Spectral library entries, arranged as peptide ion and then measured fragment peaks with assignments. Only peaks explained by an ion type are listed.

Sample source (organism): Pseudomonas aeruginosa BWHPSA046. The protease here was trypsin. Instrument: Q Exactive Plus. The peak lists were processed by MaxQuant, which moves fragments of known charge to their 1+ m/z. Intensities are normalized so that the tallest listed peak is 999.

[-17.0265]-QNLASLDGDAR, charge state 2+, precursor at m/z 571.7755
84.045 41 a1
86.097 999 imm L/I
175.119 117 y1
246.156 228 y2
311.171 132 a3
339.166 155 b3
418.205 61 y4
533.229 113 y5
646.316 76 y6
733.345 176 y7
804.389 44 y8
Confidence: 99%

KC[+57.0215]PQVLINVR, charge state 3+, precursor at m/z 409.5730
86.097 999 imm L/I
101.071 103 imm Q
112.088 72 imm R-NH3
175.119 314 y1
388.231 242 y3
501.313 601 y4
514.246 79 b4
613.313 119 b5
614.396 234 y5
Confidence: 99%

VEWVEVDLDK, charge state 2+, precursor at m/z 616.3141
129.102 249 y1-H2O
147.113 147 y1
159.092 648 imm W
201.123 742 a2
229.117 571 b2
286.157 93 y5-H2O++
375.224 163 y3
409.218 447 y7++
415.198 338 b3
490.256 159 y4
493.745 307 y8-NH3++
589.314 256 y5
700.348 99 y6-H2O
718.356 999 y6
817.431 721 y7
1003.504 985 y8
1132.562 113 y9
Confidence: 99%

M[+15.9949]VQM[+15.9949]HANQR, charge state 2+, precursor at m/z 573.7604
101.072 237 imm Q
175.119 246 y1
183.113 64 b2-CH4SO
219.116 999 a2
247.112 297 b2
303.178 122 y2
311.172 240 b3-CH4SO
375.170 237 b3
417.223 286 y3
418.709 181 y7-CH4SO++
450.711 168 y7++
488.257 644 y4
500.243 182 y8++
625.314 976 y5
708.351 809 y6-CH4SO
772.347 550 y6
836.413 764 y7-CH4SO
883.387 686 y7-NH3
900.414 443 y7
Confidence: 99%